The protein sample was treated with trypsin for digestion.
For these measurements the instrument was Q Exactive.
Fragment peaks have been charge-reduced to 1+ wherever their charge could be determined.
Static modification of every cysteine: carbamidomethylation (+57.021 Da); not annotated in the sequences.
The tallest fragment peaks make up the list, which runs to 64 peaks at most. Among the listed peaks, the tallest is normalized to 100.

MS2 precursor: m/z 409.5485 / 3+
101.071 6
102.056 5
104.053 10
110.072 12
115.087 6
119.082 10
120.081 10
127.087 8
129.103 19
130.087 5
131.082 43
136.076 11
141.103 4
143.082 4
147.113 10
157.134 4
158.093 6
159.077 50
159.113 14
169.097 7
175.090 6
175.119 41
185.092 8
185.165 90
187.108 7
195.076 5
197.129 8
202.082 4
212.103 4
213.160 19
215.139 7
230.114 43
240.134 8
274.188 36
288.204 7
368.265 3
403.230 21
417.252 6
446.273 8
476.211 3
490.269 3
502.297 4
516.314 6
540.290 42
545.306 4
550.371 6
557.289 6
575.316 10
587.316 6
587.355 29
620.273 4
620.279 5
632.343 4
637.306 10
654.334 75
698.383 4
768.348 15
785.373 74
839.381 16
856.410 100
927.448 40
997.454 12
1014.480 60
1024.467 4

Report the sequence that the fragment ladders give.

The precursor is at m/z 409.5485, its charge is 3+, and its neutral mass is 1225.624 Da.

y series, reading in from the C-terminus, initial value water plus a proton (19.018):
y1 175.119: +156.101 = R
y2 274.188: +99.069 = V
y3 403.230: +129.042 = E
y4 540.290: +137.060 = H
y5 654.334: +114.044 = N
y6 785.373: +131.039 = M
y7 856.410: +71.037 = A
y8 927.448: +71.038 = A
y9 1014.480: +87.032 = S
MH+ - last y ion: 212.15 = tentatively L/I + V, order unknown

Reading, N- to C-terminus: <212.15>SAAMNHEVR (unresolved stretches are given as masses).

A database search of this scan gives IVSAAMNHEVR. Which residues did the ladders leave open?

IV weighs 212.152, for the gap of 212.15.
The whole peptide comes to 1225.624 Da, against 1225.624 measured.

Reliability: secure, 99%
Marked peaks:
* 102.06 = Imm-E
* 104.05 = Imm-M
* 110.07 = Imm-H
* 115.09 = AA-CO internal
* 131.08 = SA-CO internal
* 143.08 = AA internal
* 158.09 = y1-NH3+
* 159.08 = SA internal
* 159.11 = VS-CO internal
* 169.10 = VS-H2O internal
* 175.12 = y1+
* 185.17 = a2+
* 187.11 = VS internal
* 212.10 = SAA-H2O internal
* 213.16 = b2+
* 230.11 = SAA internal
* 274.19 = y2+
* 403.23 = y3+
* 540.29 = y4+
* 637.31 = y5-NH3+
* 654.33 = y5+
* 768.35 = y6-NH3+
* 785.37 = y6+
* 839.38 = y7-NH3+
* 856.41 = y7+
* 927.45 = y8+
* 997.45 = y9-NH3+
* 1014.48 = y9+